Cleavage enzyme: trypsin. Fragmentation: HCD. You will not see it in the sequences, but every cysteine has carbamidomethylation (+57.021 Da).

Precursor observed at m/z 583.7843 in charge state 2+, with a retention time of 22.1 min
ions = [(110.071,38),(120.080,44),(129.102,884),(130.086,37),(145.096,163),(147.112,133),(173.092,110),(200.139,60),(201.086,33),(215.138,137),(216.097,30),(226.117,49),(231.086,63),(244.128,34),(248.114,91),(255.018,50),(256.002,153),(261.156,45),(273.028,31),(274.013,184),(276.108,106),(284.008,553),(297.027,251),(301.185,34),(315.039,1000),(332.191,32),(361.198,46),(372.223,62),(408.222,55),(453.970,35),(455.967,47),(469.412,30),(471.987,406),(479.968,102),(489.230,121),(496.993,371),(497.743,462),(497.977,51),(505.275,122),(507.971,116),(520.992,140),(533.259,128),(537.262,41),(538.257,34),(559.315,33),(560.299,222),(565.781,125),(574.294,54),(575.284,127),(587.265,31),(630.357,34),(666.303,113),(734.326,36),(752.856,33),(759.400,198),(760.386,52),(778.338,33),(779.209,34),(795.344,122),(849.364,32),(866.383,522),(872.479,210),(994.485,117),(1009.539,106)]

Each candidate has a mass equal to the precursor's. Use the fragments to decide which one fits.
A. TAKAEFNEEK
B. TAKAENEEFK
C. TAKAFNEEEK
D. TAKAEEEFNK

Option D: TAKAEEEFNK.

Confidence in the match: high
Labelled peaks:
120.08  imm(F)
129.10  y1-H2O
130.09  y1-NH3
145.10  a2
147.11  y1
173.09  b2
244.13  y2-NH3
261.16  y2
301.19  b3
372.22  b4
408.22  y3
489.23  y8-NH3 2+
497.74  y8 2+
533.26  y9 2+
537.26  y4
666.30  y5
795.34  y6
849.36  y7-NH3
866.38  y7
994.49  y8